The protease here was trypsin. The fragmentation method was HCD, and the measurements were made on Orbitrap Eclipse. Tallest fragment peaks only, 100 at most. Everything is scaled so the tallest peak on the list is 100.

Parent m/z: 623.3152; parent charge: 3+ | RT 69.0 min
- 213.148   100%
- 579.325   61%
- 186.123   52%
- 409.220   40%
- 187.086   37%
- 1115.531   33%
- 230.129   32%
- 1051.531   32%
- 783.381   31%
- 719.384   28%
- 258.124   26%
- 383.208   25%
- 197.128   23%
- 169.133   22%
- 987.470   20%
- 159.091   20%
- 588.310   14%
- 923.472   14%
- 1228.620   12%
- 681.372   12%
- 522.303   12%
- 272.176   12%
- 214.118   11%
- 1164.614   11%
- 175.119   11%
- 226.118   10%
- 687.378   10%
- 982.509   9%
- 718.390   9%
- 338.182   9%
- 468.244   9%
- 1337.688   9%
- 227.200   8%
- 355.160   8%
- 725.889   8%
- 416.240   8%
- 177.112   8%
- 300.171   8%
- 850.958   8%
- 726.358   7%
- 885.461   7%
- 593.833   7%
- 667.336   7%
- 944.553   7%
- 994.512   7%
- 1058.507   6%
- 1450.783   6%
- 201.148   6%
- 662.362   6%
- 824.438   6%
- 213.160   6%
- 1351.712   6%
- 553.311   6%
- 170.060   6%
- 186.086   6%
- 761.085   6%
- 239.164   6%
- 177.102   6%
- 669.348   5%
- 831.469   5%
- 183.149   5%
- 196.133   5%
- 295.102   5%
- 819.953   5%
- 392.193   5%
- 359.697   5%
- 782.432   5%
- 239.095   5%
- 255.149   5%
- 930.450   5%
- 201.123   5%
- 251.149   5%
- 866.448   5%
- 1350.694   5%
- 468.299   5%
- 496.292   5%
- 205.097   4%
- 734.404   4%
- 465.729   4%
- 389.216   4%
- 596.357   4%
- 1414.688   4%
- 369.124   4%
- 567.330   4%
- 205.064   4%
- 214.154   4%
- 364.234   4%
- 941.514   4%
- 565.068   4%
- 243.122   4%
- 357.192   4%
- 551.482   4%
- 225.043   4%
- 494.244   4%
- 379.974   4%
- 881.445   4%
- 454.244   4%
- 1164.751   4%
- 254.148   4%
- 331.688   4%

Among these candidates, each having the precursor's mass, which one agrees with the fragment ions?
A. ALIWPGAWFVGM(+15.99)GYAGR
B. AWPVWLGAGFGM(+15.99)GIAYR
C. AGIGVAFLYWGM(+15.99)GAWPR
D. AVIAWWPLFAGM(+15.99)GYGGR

B; AWPVWLGAGFGM(+15.99)GIAYR. Totals of matched b and y ions: 1 for A, 18 for B, 2 for C and 2 for D.

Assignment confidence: 0.99
Identified fragments: y_5 = 579.325, y_3 = 409.220, y_11 = 1115.531, a_2 = 230.129, y_11-CH4SO = 1051.531, y_7 = 783.381, y_7-CH4SO = 719.384, b_2 = 258.124, int(WPV) = 383.208, y_9 = 987.470, W immonium = 159.091, y_9-CH4SO = 923.472, y_12 = 1228.620, y_4 = 522.303, y_12-CH4SO = 1164.614, y_1 = 175.119, y_2 = 338.182, y_6 = 726.358, y_10-CH4SO = 994.512, y_10 = 1058.507, y_6-CH4SO = 662.362, int(PVWLG) = 553.311, int(GAG) = 186.086, y_7 2+ = 392.193, y_8 = 930.450, y_8-CH4SO = 866.448, y_13-CH4SO = 1350.694, int(PVWL) = 496.292, y_8 2+ = 465.729, y_13 = 1414.688, int(WLG) = 357.192, y_9 2+ = 494.244, b_4 = 454.244